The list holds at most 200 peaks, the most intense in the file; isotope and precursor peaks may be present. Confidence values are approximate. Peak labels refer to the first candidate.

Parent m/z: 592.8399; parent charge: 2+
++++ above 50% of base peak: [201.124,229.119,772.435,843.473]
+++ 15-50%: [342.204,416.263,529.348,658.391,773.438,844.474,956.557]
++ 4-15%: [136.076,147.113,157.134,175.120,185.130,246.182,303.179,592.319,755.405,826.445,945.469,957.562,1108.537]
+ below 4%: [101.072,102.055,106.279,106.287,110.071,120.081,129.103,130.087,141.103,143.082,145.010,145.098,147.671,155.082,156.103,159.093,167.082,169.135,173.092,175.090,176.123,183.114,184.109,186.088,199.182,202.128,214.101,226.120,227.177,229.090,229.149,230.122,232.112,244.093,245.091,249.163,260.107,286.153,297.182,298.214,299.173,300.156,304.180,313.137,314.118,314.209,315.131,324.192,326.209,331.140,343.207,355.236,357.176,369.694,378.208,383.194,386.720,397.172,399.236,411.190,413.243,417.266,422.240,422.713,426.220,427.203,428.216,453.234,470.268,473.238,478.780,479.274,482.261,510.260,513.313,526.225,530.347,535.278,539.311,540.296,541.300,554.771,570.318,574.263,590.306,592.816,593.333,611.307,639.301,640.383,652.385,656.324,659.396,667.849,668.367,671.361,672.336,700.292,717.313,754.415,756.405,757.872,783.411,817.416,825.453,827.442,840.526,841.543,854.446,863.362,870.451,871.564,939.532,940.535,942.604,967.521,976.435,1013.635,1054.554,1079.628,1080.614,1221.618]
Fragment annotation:
y7	843.473
y6	772.435
a2	201.124
b2	229.119
y8	956.557
y7 isotope	844.474
y4	529.348
b3	342.204
y6 isotope	773.438
y5	658.391
y3	416.263
y8 isotope	957.562
y2	303.179
y1	175.120
y7-NH3	826.445
int. LA	185.130
int. LA-CO	157.134
y6-NH3	755.405
int. LANE	428.216
b2 isotope	230.122
int. LL-CO	199.182
y5 isotope	659.396
b4	413.243
a2 isotope	202.128
y4 isotope	530.347
b6-NH3	639.301
b6	656.324
y8-NH3	939.532
b3 isotope	343.207
int. LL	227.177
y2-NH3	286.153
y8^2+	478.780
y7-NH3 isotope	827.442
int. ANE	315.131
y6^2+	386.720
b5-NH3	510.260
y3 isotope	417.266
int. LLA	298.214
int. NE	244.093
Imm-Q	101.072
int. NEL	357.176
b3-H2O	324.192
y3-NH3	399.236
y8-NH3^2+	470.268
y2 isotope	304.180
int. LAN	299.173
a3	314.209
y6-NH3 isotope	756.405
y5-H2O	640.383
y7^2+	422.240
y8-NH3 isotope	940.535
y1 isotope	176.123
Imm-E	102.055
y6-NH3^2+	378.208
int. LIQ	355.236
int. AN	186.088
Best candidate: DLLANELIQR (0.99)
Monoisotopic mass: 1183.6561 Da
Protein match: Phosphoribosylformylglycinamidine synthase subunit PurL (purL, A0A0H3A5G7)
Residues: 139-148
Species: Nitratidesulfovibrio vulgaris
Precursor neutral mass: 1183.665 Da
Order not shown by the fragments: D1-L2
Probably co-isolated: QMALLIYTATHSSDVK (3+), giving y1 147.113, y2 246.182, b2 260.107, y5 535.278, y6 672.336, y9 945.469, y10 1108.537, y11 1221.618

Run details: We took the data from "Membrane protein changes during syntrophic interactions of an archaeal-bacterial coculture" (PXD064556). Species in the dataset: Nitratidesulfovibrio vulgaris str. Hildenborough and Methanococcus maripaludis S2. Recorded for this sample: material: whole cells; medium: CCMA medium, anaerobic, 37 °C; time: stationary phase. Digestion protease: trypsin. Note that the data were acquired on Orbitrap Exploris 480 with HCD fragmentation.